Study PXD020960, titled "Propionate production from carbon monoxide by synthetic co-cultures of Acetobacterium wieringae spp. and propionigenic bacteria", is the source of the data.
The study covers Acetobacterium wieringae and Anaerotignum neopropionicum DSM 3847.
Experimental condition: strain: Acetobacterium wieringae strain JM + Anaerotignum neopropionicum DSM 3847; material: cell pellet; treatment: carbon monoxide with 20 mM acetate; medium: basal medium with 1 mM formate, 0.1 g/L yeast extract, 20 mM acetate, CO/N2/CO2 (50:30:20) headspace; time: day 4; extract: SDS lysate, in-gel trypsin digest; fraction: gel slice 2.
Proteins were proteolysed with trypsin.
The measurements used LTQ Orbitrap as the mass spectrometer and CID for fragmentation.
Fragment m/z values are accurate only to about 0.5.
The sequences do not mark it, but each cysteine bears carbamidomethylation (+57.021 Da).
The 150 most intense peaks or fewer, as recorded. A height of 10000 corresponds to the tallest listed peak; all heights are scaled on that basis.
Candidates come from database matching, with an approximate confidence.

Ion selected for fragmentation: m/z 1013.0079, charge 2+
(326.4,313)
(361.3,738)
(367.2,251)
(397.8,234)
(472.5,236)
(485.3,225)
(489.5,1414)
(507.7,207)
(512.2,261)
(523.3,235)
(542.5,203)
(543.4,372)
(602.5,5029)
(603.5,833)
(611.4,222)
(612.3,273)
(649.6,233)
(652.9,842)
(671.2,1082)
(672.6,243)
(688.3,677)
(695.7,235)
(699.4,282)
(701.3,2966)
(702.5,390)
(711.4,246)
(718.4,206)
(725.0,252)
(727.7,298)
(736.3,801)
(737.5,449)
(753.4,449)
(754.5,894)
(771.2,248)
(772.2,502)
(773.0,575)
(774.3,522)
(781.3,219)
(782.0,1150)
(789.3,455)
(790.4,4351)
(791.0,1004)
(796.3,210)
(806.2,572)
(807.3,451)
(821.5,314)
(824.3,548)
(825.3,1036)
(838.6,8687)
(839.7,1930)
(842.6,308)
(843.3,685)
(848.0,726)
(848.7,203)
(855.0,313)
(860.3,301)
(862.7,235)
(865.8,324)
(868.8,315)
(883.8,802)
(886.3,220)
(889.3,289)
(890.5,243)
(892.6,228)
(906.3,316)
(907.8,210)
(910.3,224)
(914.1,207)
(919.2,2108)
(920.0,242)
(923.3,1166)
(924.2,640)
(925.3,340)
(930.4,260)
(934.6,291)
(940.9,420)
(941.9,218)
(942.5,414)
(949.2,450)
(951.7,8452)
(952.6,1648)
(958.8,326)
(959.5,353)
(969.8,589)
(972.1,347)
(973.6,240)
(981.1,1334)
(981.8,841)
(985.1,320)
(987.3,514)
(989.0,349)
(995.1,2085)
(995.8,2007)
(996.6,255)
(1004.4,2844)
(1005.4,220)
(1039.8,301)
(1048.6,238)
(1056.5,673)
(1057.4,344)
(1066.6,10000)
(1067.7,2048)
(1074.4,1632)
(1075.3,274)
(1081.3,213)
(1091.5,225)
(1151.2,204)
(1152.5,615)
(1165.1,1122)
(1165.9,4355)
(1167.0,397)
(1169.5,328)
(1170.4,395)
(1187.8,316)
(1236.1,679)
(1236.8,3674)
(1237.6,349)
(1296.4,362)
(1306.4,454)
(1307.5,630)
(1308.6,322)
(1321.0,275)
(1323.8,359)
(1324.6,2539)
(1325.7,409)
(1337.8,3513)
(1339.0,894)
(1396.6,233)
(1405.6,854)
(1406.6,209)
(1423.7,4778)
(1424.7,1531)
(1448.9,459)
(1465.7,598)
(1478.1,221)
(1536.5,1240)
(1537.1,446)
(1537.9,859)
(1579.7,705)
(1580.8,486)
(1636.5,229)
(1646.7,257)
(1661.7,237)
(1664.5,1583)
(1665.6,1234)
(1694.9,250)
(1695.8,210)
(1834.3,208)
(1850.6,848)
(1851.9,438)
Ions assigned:
361.3	y3 +GER
489.5	y4 +Q
602.5	y5 +L
701.3	y6 +V
838.6	y7 +H
951.7	y8 +I
1066.6	y9 +D
1165.9	y10 +V
1236.8	y11 +A
1337.8	y12 +T
790.4	y14^2 +NQ
1694.9	y15 +D
883.8	y16^2 +A
919.2	y17^2 +A
688.3	b7
789.3	b8 +T
959.5	b10 +AV
1074.4	b11 +D
1324.6	b13 +IH
1423.7	b14 +V
821.5	y7-NH3
934.6	y8-NH3
1048.6	y9-H2O
543.4	b6-NH3
671.2	b7-NH3
843.3	b9-NH3
942.5	b10-NH3
1056.5	b11-H2O
1169.5	b12-H2O
1405.6	b14-H2O
1004.4	precursor-H2O^2
603.5	y5 13C
702.5	y6 13C
839.7	y7 13C
952.6	y8 13C
1067.7	y9 13C
1075.3	b11 13C
1167.0	y10 13C
1237.6	y11 13C
1325.7	b13 13C
1339.0	y12 13C
1424.7	b14 13C
1695.8	y15 13C
Peptide: STAADNQTAVDIHVLQGER [99%]
Mods: none; Chemical formula: C83H137N27O32; Theoretical neutral mass: 2023.9923 Da; Share of listed intensity explained: 63%; Bond coverage: 14 of 18; Observed mass: 2024.001 Da; Specificity: one end was not made by the enzyme; Residues whose order the peaks leave open: S1-T2, N6-Q7, G17-R19